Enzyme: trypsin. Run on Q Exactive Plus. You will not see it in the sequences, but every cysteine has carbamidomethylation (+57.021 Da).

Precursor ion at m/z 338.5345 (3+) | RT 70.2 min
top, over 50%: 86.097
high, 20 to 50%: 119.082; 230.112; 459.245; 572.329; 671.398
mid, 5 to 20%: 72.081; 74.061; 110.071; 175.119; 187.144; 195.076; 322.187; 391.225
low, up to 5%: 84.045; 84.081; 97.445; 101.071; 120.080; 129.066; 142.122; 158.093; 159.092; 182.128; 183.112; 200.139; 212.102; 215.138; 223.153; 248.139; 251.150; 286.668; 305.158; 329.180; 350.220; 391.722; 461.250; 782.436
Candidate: ITQVLHFR
P(correct): 99%
Mods: none | Molecular formula: C47H76N14O11 | Calculated monoisotopic mass: 1012.5818 Da | Mass error: -0.1 ppm | Intensity explained: 84% | Bond coverage: 6 of 7 | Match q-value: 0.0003 | Order not fixed by the main ion series: I1-T2
Peak labels: y1 = 175.119 | y2 = 322.187 | y3 = 459.245 | y4 = 572.329 | y4^2 = 286.668 | y5 = 671.398 | b2 = 215.138 | y1-NH3 = 158.093 | y2-NH3 = 305.158 | y6-NH3 = 782.436 | y6-NH3^2 = 391.722 | a2 = 187.144 | internal TQ-H2O = 212.102 | internal LH-CO = 223.153 | internal TQ = 230.112 | internal LH = 251.150 | internal TQV = 329.180 | internal VLH = 350.220 | immonium V = 72.081 | immonium T = 74.061 | immonium Q-NH3 = 84.045 | immonium L/I = 86.097 | immonium Q = 101.071 | immonium H = 110.071 | immonium F = 120.080